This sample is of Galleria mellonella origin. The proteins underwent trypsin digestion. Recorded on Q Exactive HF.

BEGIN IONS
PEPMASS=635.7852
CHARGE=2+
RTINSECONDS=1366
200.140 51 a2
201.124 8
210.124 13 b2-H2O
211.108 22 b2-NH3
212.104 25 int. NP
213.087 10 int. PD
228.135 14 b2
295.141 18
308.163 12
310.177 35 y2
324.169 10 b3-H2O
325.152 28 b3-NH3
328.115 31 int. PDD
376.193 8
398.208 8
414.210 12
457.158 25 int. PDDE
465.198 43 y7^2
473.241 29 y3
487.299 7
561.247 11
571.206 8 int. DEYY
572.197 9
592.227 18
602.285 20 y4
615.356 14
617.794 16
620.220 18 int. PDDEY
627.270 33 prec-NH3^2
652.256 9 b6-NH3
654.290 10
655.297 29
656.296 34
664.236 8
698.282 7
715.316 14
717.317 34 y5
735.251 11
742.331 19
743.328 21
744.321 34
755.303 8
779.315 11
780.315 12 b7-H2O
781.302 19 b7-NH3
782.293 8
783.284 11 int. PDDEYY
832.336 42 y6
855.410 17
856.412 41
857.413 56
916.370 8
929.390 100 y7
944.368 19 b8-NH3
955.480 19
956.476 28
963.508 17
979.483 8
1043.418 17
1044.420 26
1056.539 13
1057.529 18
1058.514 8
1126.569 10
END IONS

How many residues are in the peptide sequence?
Length: 10 residues.

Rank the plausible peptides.
QVNPDDEYYK
P(correct): 0.99

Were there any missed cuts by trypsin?
None were missed.

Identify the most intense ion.
Ion: y7. m/z: 929.390. Corresponds to the last 7 residues (PDDEYYK), charge 1+.

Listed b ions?
b2.